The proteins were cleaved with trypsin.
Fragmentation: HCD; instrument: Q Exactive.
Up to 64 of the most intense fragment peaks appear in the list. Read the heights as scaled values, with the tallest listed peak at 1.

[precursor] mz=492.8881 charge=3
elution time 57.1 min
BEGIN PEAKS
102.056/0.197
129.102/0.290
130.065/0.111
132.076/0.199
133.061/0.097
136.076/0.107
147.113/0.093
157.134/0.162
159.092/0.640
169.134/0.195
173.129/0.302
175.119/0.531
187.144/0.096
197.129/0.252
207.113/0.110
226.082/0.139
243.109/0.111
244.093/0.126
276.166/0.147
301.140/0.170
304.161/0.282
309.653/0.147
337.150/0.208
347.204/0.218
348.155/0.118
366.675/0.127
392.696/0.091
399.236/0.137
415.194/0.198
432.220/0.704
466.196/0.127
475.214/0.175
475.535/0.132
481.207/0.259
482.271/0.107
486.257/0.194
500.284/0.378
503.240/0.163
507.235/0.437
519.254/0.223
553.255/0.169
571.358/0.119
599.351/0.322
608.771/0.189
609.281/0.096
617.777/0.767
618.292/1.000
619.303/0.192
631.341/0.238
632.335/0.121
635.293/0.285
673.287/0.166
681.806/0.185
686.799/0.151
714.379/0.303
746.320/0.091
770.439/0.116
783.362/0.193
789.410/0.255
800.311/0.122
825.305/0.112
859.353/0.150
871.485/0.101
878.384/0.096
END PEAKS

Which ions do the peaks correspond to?
y(1) +R = 175.12; y(2) +E = 304.16; y(3) +Q = 432.22; y(4)²⁺ +W = 309.65; y(8)²⁺ = 553.26; y(9)²⁺ +E = 617.78; y(10)²⁺ +Q = 681.81; b(2) +NQ = 243.11; b(7) = 859.35; y(3)-NH3 = 415.19; y(4)-NH3²⁺ = 301.14; y(7)-H2O²⁺ = 466.20; y(9)-H2O²⁺ = 608.77; y(10)-NH3²⁺ = 673.29; b(2)-NH3 = 226.08; imm E = 102.06; imm W = 159.09

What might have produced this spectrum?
{"NQERDSEWQER": "99%"}
Further peaks fit a co-eluting peptide: RLETVDQQC(+57.02)ATR, 3+, precursor 492.91. Ions: y(2) = 276.17; y(3) = 347.20; b(3) = 399.24; b(4) = 500.28; y(4) = 507.24; b(5) = 599.35; y(5) = 635.29; b(6) = 714.38; y(7) = 878.38